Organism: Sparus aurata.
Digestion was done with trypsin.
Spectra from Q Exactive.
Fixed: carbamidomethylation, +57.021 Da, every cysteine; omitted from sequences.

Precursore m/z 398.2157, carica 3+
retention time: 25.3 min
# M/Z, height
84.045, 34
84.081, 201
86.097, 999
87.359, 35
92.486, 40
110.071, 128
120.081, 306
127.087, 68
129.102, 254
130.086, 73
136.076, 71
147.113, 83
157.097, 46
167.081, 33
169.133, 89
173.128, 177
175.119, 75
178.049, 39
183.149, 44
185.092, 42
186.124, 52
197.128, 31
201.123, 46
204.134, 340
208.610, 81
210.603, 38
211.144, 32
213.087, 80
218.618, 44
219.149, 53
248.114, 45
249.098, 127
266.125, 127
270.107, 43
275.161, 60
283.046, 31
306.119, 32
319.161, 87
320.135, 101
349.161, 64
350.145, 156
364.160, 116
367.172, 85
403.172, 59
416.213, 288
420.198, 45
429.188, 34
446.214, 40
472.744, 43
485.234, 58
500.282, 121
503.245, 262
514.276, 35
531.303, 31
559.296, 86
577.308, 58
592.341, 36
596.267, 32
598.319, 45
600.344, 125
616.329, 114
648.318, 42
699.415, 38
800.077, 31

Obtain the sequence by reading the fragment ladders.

Precursor m/z = 398.2157, charge = 3+, neutral mass = 1191.625 Da.

y ladder, read from the C-terminal end, beginning with water plus a proton (19.018):
y1 147.113: +128.095 = K
y2 204.134: +57.021 = G
y3 319.161: +115.027 = D
y4 416.213: +97.052 = P
y5 503.245: +87.032 = S
y6 616.329: +113.084 = L/I
What is left from the last y ion to MH+: 576.30 = residues left unassigned

b series | from N-terminus | start H+ (1.007):
b2 266.125: +265.118 = a gap that could be H + Q
b3 367.172: +101.047 = T
b5 577.308: +210.136 = a gap that could be L/I + P

Combined: [265.118]T[210.136]LSPDGK. These steps give only the mass of each gap. Any L could be I.

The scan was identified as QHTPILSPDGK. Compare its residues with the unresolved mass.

265.118 = QH (calculated 265.117)
210.136 = PI (calculated 210.137)
Peptide mass: 1191.625 Da (calculated).

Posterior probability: 99%
Peak identities: {"y1": 147.11, "y2": 204.13, "y3": 319.16, "y4": 416.21, "y4++": 208.61, "y5": 503.25, "y6": 616.33, "b2": 266.13, "b3": 367.17, "b5": 577.31, "y1-H2O": 129.10, "y1-NH3": 130.09, "y2-H2O": 186.12, "y5-H2O": 485.23, "y6-H2O": 598.32, "b2-H2O": 248.11, "b2-NH3": 249.10, "b3-H2O": 349.16, "b3-NH3": 350.15, "b4-H2O": 446.21, "b5-H2O": 559.30, "int SP-CO": 157.10, "int SP-H2O": 167.08, "int LS-CO": 173.13, "int PI-CO": 183.15, "int SP": 185.09, "int LS": 201.12, "int PI": 211.14, "int PD": 213.09, "int PDG": 270.11, "immonium Q-NH3": 84.05, "immonium K-NH3": 84.08, "immonium L/I": 86.10, "immonium H": 110.07}